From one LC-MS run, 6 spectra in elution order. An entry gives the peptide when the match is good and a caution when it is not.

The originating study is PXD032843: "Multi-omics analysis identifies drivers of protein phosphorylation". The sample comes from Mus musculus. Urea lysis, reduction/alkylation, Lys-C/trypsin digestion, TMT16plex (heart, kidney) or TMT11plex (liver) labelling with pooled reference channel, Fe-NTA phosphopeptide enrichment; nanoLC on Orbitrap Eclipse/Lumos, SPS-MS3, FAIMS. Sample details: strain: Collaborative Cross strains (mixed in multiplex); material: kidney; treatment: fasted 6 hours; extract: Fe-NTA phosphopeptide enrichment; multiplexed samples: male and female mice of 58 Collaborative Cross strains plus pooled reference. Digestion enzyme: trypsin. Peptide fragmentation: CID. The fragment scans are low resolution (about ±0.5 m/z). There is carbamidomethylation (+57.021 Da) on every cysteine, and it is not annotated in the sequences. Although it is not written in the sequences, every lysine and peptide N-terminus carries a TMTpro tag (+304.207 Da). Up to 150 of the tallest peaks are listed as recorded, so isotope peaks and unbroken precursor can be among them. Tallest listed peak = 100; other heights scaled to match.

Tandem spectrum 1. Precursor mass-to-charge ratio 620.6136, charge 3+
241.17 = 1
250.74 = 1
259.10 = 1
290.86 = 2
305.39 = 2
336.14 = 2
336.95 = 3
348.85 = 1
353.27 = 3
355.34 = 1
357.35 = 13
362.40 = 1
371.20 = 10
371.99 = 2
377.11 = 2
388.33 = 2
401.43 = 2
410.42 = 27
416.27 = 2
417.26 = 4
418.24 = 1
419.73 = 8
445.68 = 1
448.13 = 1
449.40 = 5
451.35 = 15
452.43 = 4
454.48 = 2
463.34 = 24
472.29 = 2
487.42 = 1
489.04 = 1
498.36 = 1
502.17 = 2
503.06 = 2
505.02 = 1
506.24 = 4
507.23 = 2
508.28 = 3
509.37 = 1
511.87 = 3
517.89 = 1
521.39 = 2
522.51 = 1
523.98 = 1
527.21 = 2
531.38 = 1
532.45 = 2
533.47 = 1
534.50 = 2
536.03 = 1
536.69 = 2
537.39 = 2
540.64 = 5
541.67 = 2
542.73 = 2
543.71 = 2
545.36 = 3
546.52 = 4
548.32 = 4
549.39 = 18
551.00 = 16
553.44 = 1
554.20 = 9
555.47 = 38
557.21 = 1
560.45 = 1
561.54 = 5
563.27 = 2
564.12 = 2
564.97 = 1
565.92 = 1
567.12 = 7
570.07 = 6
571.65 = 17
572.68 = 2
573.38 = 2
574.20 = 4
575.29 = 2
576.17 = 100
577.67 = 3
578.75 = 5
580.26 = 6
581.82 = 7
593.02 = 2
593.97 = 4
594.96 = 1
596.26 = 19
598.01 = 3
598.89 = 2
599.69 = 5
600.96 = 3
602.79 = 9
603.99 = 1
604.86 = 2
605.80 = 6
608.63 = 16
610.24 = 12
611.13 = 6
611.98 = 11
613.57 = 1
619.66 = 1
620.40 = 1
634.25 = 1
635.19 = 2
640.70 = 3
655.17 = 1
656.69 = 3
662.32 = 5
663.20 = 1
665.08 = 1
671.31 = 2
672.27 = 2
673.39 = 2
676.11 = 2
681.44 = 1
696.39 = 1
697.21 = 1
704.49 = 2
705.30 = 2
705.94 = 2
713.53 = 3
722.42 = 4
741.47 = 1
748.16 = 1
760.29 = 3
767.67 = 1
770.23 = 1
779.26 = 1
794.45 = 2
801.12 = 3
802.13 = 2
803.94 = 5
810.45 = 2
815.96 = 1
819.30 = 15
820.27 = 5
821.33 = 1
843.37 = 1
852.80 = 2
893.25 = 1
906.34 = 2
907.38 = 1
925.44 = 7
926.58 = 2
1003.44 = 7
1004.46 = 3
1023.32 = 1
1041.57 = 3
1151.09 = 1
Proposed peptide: NSSS[+79.9663]PPSPSSMNQR
Confidence in the match: 80%
Alternatives: NSS[+79.9663]SPPSPSSMNQR [15%]
Peaks accounted for (top candidate): 417.26 (y3); 548.32 (y4); 635.19 (y5); 819.30 (y7); 410.42 (y7^2); 906.34 (y8); 1003.44 (y9); 551.00 (y10^2); 506.24 (b2); 760.29 (b4); 1041.57 (b7); 576.17 (b3-17); 662.32 (b4-98); 418.24 (y3 isotope); 663.20 (b4-98 isotope); 820.27 (y7 isotope); 907.38 (y8 isotope); 1004.46 (y9 isotope)

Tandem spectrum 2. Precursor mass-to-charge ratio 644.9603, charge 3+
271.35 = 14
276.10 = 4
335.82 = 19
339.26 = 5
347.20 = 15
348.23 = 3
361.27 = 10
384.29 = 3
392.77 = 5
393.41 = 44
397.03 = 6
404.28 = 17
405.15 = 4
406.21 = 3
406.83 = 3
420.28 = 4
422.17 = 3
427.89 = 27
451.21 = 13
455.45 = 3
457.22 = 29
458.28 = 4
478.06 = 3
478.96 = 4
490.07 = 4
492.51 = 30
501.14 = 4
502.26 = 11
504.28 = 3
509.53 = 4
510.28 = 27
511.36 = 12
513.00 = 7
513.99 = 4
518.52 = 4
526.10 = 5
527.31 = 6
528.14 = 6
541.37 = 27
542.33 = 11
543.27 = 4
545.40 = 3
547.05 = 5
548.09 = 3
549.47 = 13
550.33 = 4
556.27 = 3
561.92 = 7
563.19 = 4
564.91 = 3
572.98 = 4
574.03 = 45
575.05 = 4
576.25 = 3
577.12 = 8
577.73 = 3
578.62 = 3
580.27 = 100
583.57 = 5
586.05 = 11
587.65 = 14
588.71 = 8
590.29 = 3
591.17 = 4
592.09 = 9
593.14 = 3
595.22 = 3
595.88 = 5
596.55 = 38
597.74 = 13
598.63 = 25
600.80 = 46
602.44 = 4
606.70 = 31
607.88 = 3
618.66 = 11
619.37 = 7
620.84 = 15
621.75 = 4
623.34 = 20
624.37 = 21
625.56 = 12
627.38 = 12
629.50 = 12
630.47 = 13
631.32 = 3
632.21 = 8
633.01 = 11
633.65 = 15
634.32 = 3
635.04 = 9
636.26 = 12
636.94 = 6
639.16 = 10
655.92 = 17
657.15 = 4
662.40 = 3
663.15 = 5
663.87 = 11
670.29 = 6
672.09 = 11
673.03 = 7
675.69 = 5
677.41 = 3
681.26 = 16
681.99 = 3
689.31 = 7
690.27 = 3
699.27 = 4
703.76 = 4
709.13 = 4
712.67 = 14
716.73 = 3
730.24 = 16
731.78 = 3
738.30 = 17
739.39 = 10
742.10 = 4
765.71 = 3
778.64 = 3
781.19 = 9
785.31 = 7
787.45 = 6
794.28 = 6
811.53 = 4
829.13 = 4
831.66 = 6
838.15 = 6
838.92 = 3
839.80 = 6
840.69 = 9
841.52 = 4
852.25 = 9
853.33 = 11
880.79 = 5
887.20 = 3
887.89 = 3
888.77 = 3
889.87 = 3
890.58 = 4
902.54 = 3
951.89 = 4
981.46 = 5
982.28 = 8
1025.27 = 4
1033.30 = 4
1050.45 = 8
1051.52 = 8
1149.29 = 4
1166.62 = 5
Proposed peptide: VHEDS[+79.9663]ENDLYATR
Confidence in the match: 99%
Bond coverage: 10 of 12
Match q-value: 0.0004
Residues the ladder does not order: E6-N7, T12-R13
Peaks accounted for: 276.10 (y2); 347.20 (y3); 510.28 (y4); 623.34 (y5); 738.30 (y6); 981.46 (y8); 632.21 (y10^2); 404.28 (b1); 271.35 (b2^2); 670.29 (b3); 335.82 (b3^2); 393.41 (b4^2); 655.92 (b8^2); 1050.45 (y9-98); 427.89 (b5-98^2); 492.51 (b6-98^2); 549.47 (b7-98^2); 606.70 (b8-98^2); 541.37 (b2 or b6^2); 639.16 (precursor-18^3); 405.15 (b1 isotope); 511.36 (y4 isotope); 739.39 (y6 isotope)

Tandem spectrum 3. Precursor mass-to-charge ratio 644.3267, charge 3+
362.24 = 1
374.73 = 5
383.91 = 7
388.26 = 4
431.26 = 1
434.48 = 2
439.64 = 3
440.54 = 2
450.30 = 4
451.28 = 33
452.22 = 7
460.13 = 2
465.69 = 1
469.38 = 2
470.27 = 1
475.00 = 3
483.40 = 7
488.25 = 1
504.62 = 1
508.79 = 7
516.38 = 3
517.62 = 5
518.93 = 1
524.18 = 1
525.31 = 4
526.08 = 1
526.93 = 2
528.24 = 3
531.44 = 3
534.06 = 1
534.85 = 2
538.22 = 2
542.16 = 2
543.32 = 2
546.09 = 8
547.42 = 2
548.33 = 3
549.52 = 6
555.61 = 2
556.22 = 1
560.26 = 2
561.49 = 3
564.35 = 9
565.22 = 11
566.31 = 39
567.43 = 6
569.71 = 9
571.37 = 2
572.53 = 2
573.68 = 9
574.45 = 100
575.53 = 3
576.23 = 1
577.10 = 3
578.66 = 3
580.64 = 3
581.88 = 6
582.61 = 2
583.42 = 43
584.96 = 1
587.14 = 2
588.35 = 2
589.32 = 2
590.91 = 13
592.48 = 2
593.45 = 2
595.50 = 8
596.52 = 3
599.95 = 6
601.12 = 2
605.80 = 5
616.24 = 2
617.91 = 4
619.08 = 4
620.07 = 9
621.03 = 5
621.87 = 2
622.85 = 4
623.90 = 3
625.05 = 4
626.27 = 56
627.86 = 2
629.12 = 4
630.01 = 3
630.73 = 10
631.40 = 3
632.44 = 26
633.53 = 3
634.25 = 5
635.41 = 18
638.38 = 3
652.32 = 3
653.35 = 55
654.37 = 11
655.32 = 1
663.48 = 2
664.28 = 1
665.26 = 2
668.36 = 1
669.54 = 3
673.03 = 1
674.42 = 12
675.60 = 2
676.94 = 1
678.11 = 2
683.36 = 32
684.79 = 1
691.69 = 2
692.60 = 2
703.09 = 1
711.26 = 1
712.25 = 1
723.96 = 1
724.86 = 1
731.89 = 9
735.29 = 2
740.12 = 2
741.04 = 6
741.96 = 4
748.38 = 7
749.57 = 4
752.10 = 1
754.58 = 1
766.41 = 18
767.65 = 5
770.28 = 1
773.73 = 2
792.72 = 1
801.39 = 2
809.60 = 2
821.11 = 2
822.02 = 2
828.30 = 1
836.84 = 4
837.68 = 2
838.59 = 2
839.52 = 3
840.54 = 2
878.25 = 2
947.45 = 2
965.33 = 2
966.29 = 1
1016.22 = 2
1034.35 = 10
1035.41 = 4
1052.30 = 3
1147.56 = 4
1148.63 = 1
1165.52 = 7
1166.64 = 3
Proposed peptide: SSFDGS[+79.9663]SLLSDK
Confidence in the match: 50%
Alternatives: SS[+79.9663]FDGSSLLSDK [35%]; S[+79.9663]SFDGSSLLSDK [10%]; SSFDGSS[+79.9663]LLSDK [5%]
Peaks accounted for (top candidate): 451.28 (y1); 566.31 (y2); 653.35 (y3); 766.41 (y4); 626.27 (b3); 965.33 (b6); 1052.30 (b7); 1165.52 (b8); 583.42 (b8^2); 683.36 (b10^2); 548.33 (y2-18); 635.41 (y3-18); 748.38 (y4-18); 1034.35 (b7-18); 574.45 (b8-18^2); 590.91 (b9-98^2); 630.73 (b9-18^2); 674.42 (b10-18^2); 731.89 (b11-18^2); 452.22 (y1 isotope); 654.37 (y3 isotope); 749.57 (y4-18 isotope); 966.29 (b6 isotope); 1035.41 (b7-18 isotope); 1166.64 (b8 isotope)

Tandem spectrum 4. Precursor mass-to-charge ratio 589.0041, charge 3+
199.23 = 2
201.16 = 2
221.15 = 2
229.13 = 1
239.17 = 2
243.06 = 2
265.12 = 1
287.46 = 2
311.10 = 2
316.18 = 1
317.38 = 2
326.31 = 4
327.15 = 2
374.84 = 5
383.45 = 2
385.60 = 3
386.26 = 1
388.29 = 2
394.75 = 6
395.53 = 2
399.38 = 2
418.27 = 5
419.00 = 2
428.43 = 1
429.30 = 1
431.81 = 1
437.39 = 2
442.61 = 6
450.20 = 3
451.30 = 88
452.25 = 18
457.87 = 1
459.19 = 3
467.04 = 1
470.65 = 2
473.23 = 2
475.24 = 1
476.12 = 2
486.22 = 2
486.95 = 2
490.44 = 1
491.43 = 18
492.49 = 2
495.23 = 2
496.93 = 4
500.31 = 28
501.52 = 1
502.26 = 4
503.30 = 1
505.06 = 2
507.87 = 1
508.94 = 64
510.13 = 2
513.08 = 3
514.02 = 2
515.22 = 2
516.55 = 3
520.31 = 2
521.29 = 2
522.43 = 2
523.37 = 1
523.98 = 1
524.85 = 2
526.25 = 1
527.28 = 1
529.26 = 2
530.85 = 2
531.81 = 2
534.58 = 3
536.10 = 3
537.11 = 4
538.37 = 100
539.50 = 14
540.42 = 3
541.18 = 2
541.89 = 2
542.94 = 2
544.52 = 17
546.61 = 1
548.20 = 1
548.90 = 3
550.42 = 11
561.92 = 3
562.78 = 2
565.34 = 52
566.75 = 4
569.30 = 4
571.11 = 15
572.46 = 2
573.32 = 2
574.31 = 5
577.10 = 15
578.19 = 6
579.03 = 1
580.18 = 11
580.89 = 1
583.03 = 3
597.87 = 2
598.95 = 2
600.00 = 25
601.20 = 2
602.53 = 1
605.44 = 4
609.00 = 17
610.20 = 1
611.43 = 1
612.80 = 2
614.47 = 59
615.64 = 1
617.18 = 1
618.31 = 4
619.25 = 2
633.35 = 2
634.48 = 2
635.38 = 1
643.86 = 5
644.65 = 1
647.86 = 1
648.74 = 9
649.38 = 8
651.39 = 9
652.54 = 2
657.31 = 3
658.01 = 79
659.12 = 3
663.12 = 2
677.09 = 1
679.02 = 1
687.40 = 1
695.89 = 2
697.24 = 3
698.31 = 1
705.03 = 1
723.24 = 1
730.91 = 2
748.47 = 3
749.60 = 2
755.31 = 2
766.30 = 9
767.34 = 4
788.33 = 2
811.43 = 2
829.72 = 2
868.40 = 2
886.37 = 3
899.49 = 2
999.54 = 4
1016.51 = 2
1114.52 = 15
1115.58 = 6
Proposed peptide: ISLS[+79.9663]TLDLSK
Confidence in the match: 55%
Alternatives: ISLST[+79.9663]LDLSK [35%]
Peaks accounted for (top candidate): 451.30 (y1); 538.37 (y2); 651.39 (y3); 766.30 (y4); 574.31 (y7^2); 418.27 (b1); 618.31 (b3); 886.37 (b5); 999.54 (b6); 500.31 (b6^2); 1114.52 (b7); 614.47 (b8^2); 658.01 (b9^2); 520.31 (y2-18); 748.47 (y4-18); 394.75 (b5-98^2); 508.94 (b7-98^2); 565.34 (b8-98^2); 609.00 (b9-98^2); 648.74 (b9-18^2); 452.25 (y1 isotope); 539.50 (y2 isotope); 619.25 (b3 isotope); 652.54 (y3 isotope); 749.60 (y4-18 isotope); 1115.58 (b7 isotope)

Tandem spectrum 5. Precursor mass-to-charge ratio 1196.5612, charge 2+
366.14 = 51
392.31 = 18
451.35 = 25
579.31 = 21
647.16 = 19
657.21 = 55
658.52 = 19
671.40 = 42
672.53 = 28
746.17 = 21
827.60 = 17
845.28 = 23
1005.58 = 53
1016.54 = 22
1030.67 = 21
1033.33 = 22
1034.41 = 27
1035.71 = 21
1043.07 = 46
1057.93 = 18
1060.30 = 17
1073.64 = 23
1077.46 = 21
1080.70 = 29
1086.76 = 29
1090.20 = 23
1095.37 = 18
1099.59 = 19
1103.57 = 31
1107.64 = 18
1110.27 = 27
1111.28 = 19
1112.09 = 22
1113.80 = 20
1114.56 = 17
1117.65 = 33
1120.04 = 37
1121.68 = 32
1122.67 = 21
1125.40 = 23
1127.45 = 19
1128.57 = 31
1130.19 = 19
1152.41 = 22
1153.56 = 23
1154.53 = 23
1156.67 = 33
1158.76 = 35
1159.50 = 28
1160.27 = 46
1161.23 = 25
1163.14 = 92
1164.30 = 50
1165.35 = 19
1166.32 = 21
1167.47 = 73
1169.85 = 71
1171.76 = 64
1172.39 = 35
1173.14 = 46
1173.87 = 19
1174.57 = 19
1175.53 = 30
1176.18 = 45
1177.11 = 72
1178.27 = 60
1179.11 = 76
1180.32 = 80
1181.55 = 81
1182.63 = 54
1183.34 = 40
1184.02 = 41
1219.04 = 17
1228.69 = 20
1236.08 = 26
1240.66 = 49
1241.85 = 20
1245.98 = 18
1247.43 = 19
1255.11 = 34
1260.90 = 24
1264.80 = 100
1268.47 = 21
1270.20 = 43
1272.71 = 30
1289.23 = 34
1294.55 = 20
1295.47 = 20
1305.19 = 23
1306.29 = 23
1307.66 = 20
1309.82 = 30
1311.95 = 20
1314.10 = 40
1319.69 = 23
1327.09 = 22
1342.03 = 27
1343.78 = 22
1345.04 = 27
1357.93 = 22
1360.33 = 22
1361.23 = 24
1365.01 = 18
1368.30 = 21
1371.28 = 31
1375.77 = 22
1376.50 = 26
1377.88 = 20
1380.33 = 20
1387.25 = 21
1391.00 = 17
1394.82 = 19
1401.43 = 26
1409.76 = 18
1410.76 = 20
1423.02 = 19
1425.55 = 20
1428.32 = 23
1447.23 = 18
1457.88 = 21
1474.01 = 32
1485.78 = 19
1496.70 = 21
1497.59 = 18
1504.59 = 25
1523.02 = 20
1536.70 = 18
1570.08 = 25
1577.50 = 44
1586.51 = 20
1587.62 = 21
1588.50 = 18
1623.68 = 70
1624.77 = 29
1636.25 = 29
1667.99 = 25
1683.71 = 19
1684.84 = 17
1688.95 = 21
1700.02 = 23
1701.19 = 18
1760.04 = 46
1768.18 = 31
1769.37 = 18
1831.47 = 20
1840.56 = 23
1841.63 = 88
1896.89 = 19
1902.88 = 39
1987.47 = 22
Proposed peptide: SPLS[+79.9663]PFDTETFNWPDVR
Confidence in the match: 85%
Bond coverage: 4 of 16
Residues the ladder does not order: P2-S4, P5-D7, T8-E9, T10-R17
Peaks accounted for: 1034.41 (y8); 1264.80 (y10); 1623.68 (y13); 392.31 (b1); 1128.57 (b7); 1902.88 (y16-98); 671.40 (b4-98); 1624.77 (y13 isotope)

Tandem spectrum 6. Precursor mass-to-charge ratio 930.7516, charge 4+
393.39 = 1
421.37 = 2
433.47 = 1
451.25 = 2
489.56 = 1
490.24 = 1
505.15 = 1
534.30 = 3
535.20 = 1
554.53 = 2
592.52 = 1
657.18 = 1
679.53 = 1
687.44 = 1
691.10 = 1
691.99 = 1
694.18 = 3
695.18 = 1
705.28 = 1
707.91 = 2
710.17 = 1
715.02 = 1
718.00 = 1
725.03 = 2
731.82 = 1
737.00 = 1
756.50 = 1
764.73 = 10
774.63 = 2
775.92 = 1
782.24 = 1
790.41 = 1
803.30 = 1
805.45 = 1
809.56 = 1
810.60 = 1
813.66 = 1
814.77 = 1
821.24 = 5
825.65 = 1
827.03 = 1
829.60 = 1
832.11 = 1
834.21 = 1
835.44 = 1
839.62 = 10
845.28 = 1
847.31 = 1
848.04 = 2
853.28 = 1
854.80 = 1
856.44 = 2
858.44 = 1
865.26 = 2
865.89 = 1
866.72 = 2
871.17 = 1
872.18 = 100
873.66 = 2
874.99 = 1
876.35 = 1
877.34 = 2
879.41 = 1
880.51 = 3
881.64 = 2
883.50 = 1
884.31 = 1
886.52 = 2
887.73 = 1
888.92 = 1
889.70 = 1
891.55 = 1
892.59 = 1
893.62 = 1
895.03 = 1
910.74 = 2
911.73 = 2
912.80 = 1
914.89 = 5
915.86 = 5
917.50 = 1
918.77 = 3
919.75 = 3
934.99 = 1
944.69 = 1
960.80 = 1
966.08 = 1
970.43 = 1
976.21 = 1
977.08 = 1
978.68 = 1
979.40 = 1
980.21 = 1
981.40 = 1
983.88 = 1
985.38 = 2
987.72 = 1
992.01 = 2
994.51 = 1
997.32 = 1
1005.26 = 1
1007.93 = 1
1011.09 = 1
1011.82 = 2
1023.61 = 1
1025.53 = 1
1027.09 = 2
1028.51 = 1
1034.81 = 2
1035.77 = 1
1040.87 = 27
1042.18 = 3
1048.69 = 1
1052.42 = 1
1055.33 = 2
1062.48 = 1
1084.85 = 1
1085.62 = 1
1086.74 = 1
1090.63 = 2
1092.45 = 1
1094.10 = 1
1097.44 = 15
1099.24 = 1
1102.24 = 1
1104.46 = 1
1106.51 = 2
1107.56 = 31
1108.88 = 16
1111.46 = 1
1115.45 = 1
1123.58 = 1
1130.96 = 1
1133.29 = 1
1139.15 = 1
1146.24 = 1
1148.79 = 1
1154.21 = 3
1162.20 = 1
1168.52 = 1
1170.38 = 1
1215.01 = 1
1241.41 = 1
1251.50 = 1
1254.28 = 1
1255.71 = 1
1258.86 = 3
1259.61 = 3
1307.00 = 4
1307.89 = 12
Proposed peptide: TVSLCLEPPLIIPPSSPS[+79.9663]PPLPTHIPPEPPR
Confidence in the match: 45%
Alternatives: TVSLCLEPPLIIPPSSPSPPLPT[+79.9663]HIPPEPPR [30%]; TVSLCLEPPLIIPPSS[+79.9663]PSPPLPTHIPPEPPR [10%]
Peaks accounted for (top candidate): 856.44 (y15^2); 1040.87 (y19^2); 694.18 (y19^3); 1097.44 (y20^2); 839.62 (y23^3); 872.18 (y24^3); 914.89 (y25^3); 1107.56 (b7); 764.73 (b11^2)